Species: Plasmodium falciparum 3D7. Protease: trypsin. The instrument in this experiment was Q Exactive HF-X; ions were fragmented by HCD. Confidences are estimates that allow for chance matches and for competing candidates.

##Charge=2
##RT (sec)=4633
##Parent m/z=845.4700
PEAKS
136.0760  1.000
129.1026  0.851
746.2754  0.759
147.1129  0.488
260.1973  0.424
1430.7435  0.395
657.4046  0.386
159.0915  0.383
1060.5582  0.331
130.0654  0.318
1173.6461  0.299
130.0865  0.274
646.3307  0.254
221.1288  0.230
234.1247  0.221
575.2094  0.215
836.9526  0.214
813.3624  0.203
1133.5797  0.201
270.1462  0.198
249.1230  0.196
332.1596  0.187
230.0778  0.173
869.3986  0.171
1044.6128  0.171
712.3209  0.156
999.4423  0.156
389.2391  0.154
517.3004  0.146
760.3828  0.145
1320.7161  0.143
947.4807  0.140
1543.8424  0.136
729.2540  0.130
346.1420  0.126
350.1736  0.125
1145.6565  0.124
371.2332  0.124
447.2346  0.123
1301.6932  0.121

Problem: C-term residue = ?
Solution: Lysine, i.e. K.

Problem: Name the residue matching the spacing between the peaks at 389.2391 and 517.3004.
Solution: The gap comes to 128.0613. The residue that fits is glutamine (Q), residue mass 128.0586.

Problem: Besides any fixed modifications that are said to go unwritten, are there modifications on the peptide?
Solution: Modifications to report: none.

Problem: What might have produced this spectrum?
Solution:
* NFDLRPGFIIQELK	99%

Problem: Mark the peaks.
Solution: 147.1129 is y(1) | 260.1973 is y(2) | 389.2391 is y(3) | 517.3004 is y(4) | 1044.6128 is y(9) | 657.4046 is y(11)^2+ | 646.3307 is b(5) | 947.4807 is b(8) | 1060.5582 is b(9) | 1173.6461 is b(10) | 1301.6932 is b(11) | 1430.7435 is b(12) | 1543.8424 is b(13) | 129.1026 is y(1)-H2O | 130.0865 is y(1)-NH3 | 371.2332 is y(3)-H2O | 234.1247 is a(2) | 836.9526 is parent-NH3^2+

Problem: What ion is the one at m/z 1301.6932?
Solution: m/z 1301.6932 represents b(11), namely the first 11 residues (NFDLRPGFIIQ), charge 1+.

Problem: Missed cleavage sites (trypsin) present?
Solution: No site was missed.